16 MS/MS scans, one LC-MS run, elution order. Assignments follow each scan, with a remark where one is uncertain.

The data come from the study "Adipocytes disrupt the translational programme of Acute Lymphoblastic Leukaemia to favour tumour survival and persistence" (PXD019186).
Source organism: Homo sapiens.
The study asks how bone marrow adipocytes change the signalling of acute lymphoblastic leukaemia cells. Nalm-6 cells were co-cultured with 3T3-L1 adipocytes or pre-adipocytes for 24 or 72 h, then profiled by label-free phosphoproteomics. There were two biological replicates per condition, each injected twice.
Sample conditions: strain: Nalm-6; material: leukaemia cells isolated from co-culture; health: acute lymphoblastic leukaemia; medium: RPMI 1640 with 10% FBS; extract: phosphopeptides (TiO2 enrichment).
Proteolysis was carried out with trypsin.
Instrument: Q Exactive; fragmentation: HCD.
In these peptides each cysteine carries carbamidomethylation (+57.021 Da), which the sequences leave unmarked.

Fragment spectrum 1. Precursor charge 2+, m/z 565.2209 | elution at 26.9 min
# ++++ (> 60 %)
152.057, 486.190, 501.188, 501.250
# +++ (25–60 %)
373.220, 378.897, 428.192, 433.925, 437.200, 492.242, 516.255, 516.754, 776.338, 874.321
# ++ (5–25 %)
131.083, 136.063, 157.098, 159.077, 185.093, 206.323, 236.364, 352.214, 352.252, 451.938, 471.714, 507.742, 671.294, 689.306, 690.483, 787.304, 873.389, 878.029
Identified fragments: 373.220 -> y3, 874.321 -> y7, 486.190 -> y8^2, 159.077 -> b2, 689.306 -> y6-98, 776.338 -> y7-98, 873.389 -> y8-98, 437.200 -> y8-98^2, 131.083 -> a2
Hits:
1. ASPSCSS[+79.9663]PTR	likely
2. ASPSCS[+79.9663]SPTR	unlikely

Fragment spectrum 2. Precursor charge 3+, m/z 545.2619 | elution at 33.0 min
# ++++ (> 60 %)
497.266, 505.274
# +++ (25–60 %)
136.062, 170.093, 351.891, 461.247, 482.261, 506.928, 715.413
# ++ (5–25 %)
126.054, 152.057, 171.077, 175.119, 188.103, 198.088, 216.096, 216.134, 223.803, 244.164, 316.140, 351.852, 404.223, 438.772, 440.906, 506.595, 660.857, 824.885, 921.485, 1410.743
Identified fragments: 175.119 -> y1, 404.223 -> y4, 505.274 -> y5, 715.413 -> y7, 216.096 -> b2, 921.485 -> y9-98, 461.247 -> y9-98^2, 660.857 -> y13-98^2, 198.088 -> b2-18, 188.103 -> a2
Hits:
1. QSPSSKHS[+79.9663]PLTASAR	probable
Explained intensity: 34%

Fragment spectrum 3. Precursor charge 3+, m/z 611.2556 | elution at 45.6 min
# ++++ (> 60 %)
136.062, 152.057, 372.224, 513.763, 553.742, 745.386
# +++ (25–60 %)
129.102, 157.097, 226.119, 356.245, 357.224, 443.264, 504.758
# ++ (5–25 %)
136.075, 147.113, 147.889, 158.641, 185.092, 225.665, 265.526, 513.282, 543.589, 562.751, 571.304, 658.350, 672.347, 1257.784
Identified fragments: 147.113 -> y1, 372.224 -> y3, 443.264 -> y4, 658.350 -> y6, 745.386 -> y7, 562.751 -> y10^2, 185.092 -> b2, 129.102 -> y1-18, 513.763 -> y10-98^2, 553.742 -> y10-18^2, 157.097 -> a2, 226.119 -> int(PQ)
Hits:
1. SPGST[+79.9663]PTT[+79.9663]PTSSQAPQK	possible
2. SPGS[+79.9663]TPTT[+79.9663]PTSSQAPQK	unlikely
3. S[+79.9663]PGSTPTT[+79.9663]PTSSQAPQK	unlikely

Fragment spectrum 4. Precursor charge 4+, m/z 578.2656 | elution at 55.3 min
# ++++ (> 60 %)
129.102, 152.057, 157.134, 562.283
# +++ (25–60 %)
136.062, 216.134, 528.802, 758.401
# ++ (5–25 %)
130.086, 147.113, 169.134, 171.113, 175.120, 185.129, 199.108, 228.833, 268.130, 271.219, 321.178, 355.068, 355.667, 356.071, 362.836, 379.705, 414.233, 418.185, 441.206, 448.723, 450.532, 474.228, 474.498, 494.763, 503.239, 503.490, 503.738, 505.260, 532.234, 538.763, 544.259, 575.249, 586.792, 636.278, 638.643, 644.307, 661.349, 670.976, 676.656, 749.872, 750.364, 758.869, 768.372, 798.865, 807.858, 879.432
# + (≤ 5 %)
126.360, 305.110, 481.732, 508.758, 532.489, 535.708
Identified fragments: 147.113 -> y1, 321.178 -> y3, 505.260 -> y5, 562.283 -> y6, 661.349 -> y7, 758.401 -> y8, 379.705 -> y8^2, 575.249 -> y11^2, 532.234 -> y20^4, 185.129 -> b2, 129.102 -> y1-18, 130.086 -> y1-17, 216.134 -> y2-18, 807.858 -> y16-98^2, 157.134 -> a2, 414.233 -> int(PTSK), 532.489 -> y20^4 isotope
Hits:
1. ALPTSKPEGS[+79.9663]LHSS[+79.9663]PVGPSSSK	possible
2. ALPTSKPEGSLHS[+79.9663]S[+79.9663]PVGPSSSK	unlikely
3. ALPTSKPEGS[+79.9663]LHS[+79.9663]SPVGPSSSK	unlikely
4. ALPTS[+79.9663]KPEGSLHSS[+79.9663]PVGPSSSK	unlikely

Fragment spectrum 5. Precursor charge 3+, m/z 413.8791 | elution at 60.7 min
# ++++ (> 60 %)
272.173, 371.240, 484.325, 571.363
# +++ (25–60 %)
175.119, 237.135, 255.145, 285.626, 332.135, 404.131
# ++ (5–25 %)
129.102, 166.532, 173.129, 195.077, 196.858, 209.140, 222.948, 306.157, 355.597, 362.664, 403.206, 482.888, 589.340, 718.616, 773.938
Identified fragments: 175.119 -> y1, 272.173 -> y2, 371.240 -> y3, 484.325 -> y4, 571.363 -> y5, 237.135 -> b2, 404.131 -> b3, 255.145 -> y2-17, 306.157 -> b3-98, 403.206 -> b4-98, 209.140 -> a2
Hits:
1. VHS[+79.9663]PPASLVPR	confident
Explained intensity: 68%
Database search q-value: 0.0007

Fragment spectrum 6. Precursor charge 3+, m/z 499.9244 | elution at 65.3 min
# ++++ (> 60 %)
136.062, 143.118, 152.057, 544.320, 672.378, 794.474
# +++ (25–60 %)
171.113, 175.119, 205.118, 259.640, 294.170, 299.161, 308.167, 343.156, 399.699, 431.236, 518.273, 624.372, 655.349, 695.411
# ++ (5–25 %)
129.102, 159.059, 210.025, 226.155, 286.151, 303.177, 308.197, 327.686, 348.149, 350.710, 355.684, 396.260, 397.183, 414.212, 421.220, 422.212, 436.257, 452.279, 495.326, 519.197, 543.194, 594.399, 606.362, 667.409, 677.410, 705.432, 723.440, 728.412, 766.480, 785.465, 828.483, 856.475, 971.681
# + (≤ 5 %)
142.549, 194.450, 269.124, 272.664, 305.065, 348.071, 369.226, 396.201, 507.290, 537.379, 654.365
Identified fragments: 175.119 -> y1, 303.177 -> y2, 431.236 -> y3, 544.320 -> y4, 272.664 -> y4^2, 672.378 -> y5, 785.465 -> y6, 519.197 -> b4, 286.151 -> y2-17, 414.212 -> y3-17, 655.349 -> y5-17, 421.220 -> b4-98, 518.273 -> b5-98, 259.640 -> b5-98^2, 308.167 -> b6-98^2, 348.149 -> b6-18^2, 728.412 -> b7-98, 856.475 -> b8-98, 305.065 -> int(HS[+79.9663]), 308.197 -> int(PPL), 436.257 -> int(PPLQ)
Hits:
1. TLHS[+79.9663]PPLQLQQR	probable
2. T[+79.9663]LHSPPLQLQQR	unlikely
Explained intensity: 44%

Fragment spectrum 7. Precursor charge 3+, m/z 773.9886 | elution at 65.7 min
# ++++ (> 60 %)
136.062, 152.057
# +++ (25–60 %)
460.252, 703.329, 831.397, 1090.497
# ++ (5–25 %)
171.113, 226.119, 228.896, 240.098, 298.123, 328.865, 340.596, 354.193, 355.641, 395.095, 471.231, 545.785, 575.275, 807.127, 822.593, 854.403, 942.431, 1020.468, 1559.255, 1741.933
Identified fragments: 460.252 -> y4, 575.275 -> y5, 831.397 -> y7, 1090.497 -> y9, 171.113 -> b2, 942.431 -> y8-17, 471.231 -> y8-18^2
Hits:
1. VAS[+79.9663]PMNKS[+79.9663]PSAMQQQDGLDR	likely
2. VAS[+79.9663]PMNKSPS[+79.9663]AMQQQDGLDR	unlikely
3. VASPMNKS[+79.9663]PS[+79.9663]AMQQQDGLDR	unlikely

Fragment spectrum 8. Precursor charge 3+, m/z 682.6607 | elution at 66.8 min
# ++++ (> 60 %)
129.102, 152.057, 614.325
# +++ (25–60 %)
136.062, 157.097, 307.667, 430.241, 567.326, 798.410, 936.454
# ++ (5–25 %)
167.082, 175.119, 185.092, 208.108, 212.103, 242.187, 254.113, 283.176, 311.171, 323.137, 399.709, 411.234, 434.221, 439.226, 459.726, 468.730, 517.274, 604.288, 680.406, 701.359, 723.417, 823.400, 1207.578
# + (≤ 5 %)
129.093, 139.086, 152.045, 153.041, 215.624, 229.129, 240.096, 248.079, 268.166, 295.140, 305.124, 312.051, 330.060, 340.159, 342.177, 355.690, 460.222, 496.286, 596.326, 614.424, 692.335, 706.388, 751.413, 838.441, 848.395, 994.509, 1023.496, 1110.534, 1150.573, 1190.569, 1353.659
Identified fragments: 175.119 -> y1, 242.187 -> b2, 936.454 -> b7, 468.730 -> b7^2, 459.726 -> b7-18^2, 460.222 -> b7-17^2
Hits:
1. KIRLDT[+79.9663]ET[+79.9663]EGVPSTAIR	unlikely
2. KIRLDT[+79.9663]ETEGVPS[+79.9663]TAIR	unlikely

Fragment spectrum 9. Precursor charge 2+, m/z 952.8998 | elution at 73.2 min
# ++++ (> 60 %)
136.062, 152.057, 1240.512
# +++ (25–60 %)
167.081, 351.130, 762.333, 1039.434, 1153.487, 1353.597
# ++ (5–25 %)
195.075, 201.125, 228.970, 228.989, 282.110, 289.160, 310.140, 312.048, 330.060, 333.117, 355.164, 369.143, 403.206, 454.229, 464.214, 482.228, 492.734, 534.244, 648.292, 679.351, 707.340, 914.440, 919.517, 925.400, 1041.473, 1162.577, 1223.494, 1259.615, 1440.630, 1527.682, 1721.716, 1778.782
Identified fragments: 289.160 -> y2, 403.206 -> y3, 534.244 -> y4, 648.292 -> y5, 762.333 -> y6, 925.400 -> y7, 1039.434 -> y8, 1153.487 -> y9, 1240.512 -> y10, 1353.597 -> y11, 1440.630 -> y12, 1527.682 -> y13, 1223.494 -> y10-17, 454.229 -> b5-98, 201.125 -> int(SL)
Hits:
1. IS[+79.9663]PSSLSNNYNNMNNR	likely
2. ISPS[+79.9663]SLSNNYNNMNNR	unlikely

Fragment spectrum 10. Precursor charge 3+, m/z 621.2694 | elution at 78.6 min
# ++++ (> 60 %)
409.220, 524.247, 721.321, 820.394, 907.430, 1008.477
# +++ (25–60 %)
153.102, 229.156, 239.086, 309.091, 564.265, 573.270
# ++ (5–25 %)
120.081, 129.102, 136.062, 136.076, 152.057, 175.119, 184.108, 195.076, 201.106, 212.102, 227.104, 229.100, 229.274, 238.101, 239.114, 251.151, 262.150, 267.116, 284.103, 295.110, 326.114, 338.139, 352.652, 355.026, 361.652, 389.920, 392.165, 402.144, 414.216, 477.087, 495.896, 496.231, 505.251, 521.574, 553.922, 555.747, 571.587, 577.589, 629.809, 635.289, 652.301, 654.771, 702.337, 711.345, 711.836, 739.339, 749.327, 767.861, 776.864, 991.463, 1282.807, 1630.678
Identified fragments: 175.119 -> y1, 262.150 -> y2, 409.220 -> y3, 524.247 -> y4, 652.301 -> y5, 212.102 -> b2, 721.321 -> y6-98, 820.394 -> y7-98, 907.430 -> y8-98, 1008.477 -> y9-98, 573.270 -> y10-98^2, 629.809 -> y11-98^2, 711.345 -> y12-98^2, 776.864 -> y13-98^2, 195.076 -> b2-17, 326.114 -> b3-17, 184.108 -> a2, 201.106 -> int(PM-28), 229.100 -> int(PM), 239.114 -> int(HT), 251.151 -> int(IH), 267.116 -> int(MY-28), 295.110 -> int(MY), 392.165 -> int(PMY), 414.216 -> int(YIH), 505.251 -> int(PMYI), 120.081 -> imm(F), 136.076 -> imm(Y)
Hits:
1. NPMYIHTSVS[+79.9663]QDFSR	likely
2. NPMYIHTS[+79.9663]VSQDFSR	unlikely

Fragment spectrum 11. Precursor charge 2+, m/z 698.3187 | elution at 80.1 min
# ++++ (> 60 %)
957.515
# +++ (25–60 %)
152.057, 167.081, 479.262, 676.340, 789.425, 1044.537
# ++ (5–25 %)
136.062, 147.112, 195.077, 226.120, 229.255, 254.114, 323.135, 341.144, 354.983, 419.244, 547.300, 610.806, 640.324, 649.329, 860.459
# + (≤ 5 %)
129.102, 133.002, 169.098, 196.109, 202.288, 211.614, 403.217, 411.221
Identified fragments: 419.244 -> y3, 547.300 -> y4, 676.340 -> y5, 789.425 -> y6, 860.459 -> y7, 957.515 -> y8, 479.262 -> y8^2, 1044.537 -> y9, 254.114 -> b3-98, 341.144 -> b4-98, 649.329 -> parent-98^2, 169.098 -> int(PA), 226.120 -> int(QP), 411.221 -> int(PALE)
Hits:
1. SS[+79.9663]PSPALEQPFR	likely
2. S[+79.9663]SPSPALEQPFR	unlikely

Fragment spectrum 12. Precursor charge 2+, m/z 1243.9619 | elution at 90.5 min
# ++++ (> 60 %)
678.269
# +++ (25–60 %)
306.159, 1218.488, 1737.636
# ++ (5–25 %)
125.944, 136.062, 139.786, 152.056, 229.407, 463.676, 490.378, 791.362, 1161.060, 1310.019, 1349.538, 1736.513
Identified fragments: 306.159 -> y2, 678.269 -> y5, 791.362 -> y6, 1218.488 -> y11-98, 1349.538 -> y12-98, 1737.636 -> y16-98
Hits:
1. SNSSYLGSDEMGS[+79.9663]GDELPCDMR	probable
Explained intensity: 75%

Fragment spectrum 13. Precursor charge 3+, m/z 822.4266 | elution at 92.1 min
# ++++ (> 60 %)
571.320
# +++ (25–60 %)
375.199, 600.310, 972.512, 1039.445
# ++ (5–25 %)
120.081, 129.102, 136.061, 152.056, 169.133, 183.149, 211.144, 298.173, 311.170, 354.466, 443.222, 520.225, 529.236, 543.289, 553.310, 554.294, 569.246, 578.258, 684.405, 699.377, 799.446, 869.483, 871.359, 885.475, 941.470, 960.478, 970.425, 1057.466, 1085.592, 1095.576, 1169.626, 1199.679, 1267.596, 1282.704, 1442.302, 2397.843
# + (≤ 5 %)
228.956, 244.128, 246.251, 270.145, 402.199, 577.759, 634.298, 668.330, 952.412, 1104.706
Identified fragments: 375.199 -> y3, 571.320 -> y5, 684.405 -> y6, 885.475 -> y8, 972.512 -> y9, 1085.592 -> y10, 871.359 -> b8, 970.425 -> b9, 1057.466 -> b10, 529.236 -> b10^2, 577.759 -> b11^2, 1267.596 -> b12, 634.298 -> b12^2, 129.102 -> y1-18, 244.128 -> y2-17, 554.294 -> y5-17, 952.412 -> b9-18, 1039.445 -> b10-18, 520.225 -> b10-18^2, 569.246 -> b11-17^2, 1169.626 -> b12-98, 1282.704 -> b13-98, 183.149 -> int(PL-28), 211.144 -> int(PL), 311.170 -> int(PVN), 402.199 -> int(LSSN), 578.258 -> b11^2 isotope
Hits:
1. KLSNS[+79.9663]SSSVSPLILSSNLPVNNK	unlikely
2. KLS[+79.9663]NSSSSVSPLILSSNLPVNNK	unlikely
3. KLSNSS[+79.9663]SSVSPLILSSNLPVNNK	unlikely
4. KLSNSSS[+79.9663]SVSPLILSSNLPVNNK	unlikely

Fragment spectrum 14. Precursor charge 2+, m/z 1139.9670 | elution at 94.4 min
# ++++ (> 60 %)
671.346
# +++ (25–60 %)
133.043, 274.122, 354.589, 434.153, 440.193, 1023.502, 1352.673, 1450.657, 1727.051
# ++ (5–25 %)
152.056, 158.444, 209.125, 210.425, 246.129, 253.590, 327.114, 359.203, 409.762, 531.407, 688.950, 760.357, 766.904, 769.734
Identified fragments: 359.203 -> y3, 671.346 -> y6, 274.122 -> b2, 434.153 -> b3, 1023.502 -> y10-98, 1450.657 -> y13-98, 133.043 -> a1, 246.129 -> a2
Hits:
1. CICPSLPYS[+79.9663]PVSS[+79.9663]PQSSPR	possible
2. CICPSLPY[+79.9663]SPVSS[+79.9663]PQSSPR	unlikely
3. CICPSLPYS[+79.9663]PVS[+79.9663]SPQSSPR	unlikely
4. CICPSLPYSPVS[+79.9663]S[+79.9663]PQSSPR	unlikely

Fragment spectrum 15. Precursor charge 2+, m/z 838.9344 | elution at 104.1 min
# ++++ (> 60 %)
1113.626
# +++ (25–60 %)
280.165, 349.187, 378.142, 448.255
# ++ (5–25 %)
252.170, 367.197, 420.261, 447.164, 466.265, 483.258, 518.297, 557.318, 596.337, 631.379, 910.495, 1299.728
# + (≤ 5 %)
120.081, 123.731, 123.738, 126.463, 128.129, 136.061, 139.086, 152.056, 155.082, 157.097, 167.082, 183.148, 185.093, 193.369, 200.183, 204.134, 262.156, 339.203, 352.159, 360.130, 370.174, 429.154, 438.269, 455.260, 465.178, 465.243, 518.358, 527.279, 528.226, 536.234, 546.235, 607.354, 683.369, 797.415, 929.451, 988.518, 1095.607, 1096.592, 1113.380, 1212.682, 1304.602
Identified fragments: 204.134 -> y2, 518.297 -> y5, 631.379 -> y6, 1113.626 -> y12, 557.318 -> y12^2, 1212.682 -> y13, 1299.728 -> y14, 378.142 -> b3, 465.178 -> b4, 1095.607 -> y12-18, 1096.592 -> y12-17, 167.082 -> b2-98, 280.165 -> b3-98, 360.130 -> b3-18, 367.197 -> b4-98, 447.164 -> b4-18, 466.265 -> b5-98, 546.235 -> b5-18, 155.082 -> int(PG), 370.174 -> int(PGGSA), 483.258 -> int(PGGSAL)
Hits:
1. S[+79.9663]PISVPGGSALISNLGK	probable
Explained intensity: 64%
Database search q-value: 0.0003

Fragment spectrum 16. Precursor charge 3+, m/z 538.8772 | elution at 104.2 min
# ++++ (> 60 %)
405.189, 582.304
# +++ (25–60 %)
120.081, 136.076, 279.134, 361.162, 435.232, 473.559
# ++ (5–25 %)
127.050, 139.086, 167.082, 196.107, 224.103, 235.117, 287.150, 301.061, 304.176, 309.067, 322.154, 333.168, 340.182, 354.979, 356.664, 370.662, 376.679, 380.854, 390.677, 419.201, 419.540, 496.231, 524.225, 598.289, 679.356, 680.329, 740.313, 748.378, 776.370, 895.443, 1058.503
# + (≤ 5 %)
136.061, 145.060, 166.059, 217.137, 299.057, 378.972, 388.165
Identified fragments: 279.134 -> y2, 435.232 -> y3, 582.304 -> y4, 679.356 -> y5, 340.182 -> y5^2, 748.378 -> y6-98, 895.443 -> y7-98, 1058.503 -> y8-98, 598.289 -> y9-98^2, 127.050 -> b2-98, 224.103 -> b3-98, 361.162 -> b4-98, 524.225 -> b5-98, 304.176 -> int(FR), 120.081 -> imm(F), 136.076 -> imm(Y)
Hits:
1. GS[+79.9663]PHYFS[+79.9663]PFRPY	confident
Explained intensity: 55%